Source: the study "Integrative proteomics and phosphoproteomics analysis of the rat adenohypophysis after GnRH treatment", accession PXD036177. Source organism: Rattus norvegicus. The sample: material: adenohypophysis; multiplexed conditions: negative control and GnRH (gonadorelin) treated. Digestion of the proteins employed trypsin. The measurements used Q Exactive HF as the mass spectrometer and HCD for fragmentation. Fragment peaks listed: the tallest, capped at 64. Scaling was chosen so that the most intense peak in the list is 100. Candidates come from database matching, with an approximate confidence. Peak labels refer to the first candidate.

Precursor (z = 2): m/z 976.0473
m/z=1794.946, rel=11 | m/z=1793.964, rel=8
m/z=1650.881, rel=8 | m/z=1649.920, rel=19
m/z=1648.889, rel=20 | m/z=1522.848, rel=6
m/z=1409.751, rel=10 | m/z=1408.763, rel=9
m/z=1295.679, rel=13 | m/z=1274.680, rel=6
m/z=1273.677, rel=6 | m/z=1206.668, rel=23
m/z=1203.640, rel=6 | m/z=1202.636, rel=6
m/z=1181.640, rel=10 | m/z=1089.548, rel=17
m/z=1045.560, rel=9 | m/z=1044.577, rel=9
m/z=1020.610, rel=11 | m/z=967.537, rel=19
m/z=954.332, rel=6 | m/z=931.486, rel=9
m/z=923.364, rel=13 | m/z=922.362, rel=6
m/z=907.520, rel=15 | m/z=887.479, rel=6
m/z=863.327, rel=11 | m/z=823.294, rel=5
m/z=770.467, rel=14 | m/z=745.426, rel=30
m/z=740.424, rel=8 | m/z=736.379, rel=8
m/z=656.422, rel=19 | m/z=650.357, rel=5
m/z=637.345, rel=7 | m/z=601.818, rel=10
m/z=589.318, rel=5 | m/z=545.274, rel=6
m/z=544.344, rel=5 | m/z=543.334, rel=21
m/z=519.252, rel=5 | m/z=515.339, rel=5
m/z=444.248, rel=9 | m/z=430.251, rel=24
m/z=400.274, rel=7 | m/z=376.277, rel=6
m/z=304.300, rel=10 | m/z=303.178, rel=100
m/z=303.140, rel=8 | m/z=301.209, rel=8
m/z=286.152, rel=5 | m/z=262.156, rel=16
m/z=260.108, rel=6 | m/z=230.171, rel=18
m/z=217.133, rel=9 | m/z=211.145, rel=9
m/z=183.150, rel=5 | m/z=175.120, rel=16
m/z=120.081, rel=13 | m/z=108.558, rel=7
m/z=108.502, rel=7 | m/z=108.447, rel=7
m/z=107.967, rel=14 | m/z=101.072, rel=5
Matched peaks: 175.12 (y1), 303.18 (y2), 519.25 (y4), 745.43 (y6), 931.49 (y8), 1044.58 (y9), 1181.64 (y10), 1295.68 (y11), 1408.76 (y12), 1650.88 (y14), 301.21 (b1), 430.25 (b2), 543.33 (b3), 656.42 (b4), 770.47 (b5), 907.52 (b6), 1020.61 (b7), 1206.67 (b9), 1648.89 (b13), 286.15 (y2-NH3), 515.34 (a3), 967.54 (p-NH3²⁺), 101.07 (imm Q), 230.17 (tag ion)
Candidate: [TMT6plex]-AEIINHLADLLTDQR (near certain)
Molecular formula: C82[13C]4H144N23[15N]O27 | Monoisotopic mass: 1950.0737 Da | Organism: Rattus norvegicus | Measured neutral mass: 1950.080 Da